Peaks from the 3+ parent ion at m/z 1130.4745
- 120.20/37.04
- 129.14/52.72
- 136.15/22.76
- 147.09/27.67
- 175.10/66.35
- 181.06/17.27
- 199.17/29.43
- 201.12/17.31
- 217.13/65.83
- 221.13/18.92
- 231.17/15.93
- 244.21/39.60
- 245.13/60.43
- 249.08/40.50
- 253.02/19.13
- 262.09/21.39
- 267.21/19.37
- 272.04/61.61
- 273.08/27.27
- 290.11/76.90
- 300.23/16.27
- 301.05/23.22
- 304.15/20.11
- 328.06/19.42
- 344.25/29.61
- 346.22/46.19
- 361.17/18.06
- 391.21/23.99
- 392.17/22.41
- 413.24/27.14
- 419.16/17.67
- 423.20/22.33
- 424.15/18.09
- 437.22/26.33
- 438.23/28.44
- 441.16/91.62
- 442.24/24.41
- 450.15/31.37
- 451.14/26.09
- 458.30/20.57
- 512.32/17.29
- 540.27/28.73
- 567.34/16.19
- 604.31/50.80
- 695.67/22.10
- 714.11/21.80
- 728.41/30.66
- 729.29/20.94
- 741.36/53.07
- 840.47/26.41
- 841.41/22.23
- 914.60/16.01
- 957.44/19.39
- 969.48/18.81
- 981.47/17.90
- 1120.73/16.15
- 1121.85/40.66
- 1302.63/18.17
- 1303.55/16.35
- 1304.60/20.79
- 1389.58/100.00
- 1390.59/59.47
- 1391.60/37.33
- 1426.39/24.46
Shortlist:
#1 EC[+57.0215]FTPFVN[+0.9840]GSFFEHDGQPYC[+57.0215]EVHYHER, 45%
#2 EC[+57.0215]FTPFVNGSFFEHDGQPYC[+57.0215]EVHYHER at M+1, 25%
#3 EC[+57.0215]FTPFVNGSFFEHDGQ[+0.9840]PYC[+57.0215]EVHYHER, 15%
Source protein: Paxillin (PXN, P49023)
Peak labels, taking the likeliest candidate: 175.10: y(1), 304.15: y(2), 441.16: y(3), 221.13: y(3)^2, 604.31: y(4), 741.36: y(5), 840.47: y(6), 969.48: y(7), 1389.58: y(10), 1304.60: y(21)^2, 290.11: b(2), 437.22: b(3), 423.20: y(3)-18, 272.04: b(2)-18, 419.16: b(3)-18, 262.09: a(2), 120.20: imm. F, 136.15: imm. Y, 442.24: y(3) isotope, 1390.59: y(10) isotope

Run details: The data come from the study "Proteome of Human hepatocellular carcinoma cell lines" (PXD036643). This sample is of Homo sapiens origin. Sample conditions: run type: fraction series; strain: HCCLM3; material: cultured cells; health: hepatocellular carcinoma; medium: DMEM with 10% fetal bovine serum; extract: whole-cell lysate tryptic peptides, high-pH reversed-phase fractionated; fraction: 4. The digestion used trypsin. The instrument was Q Exactive HF, and the fragmentation method was HCD. Low-resolution MS/MS; allow 0.5 m/z on fragment masses.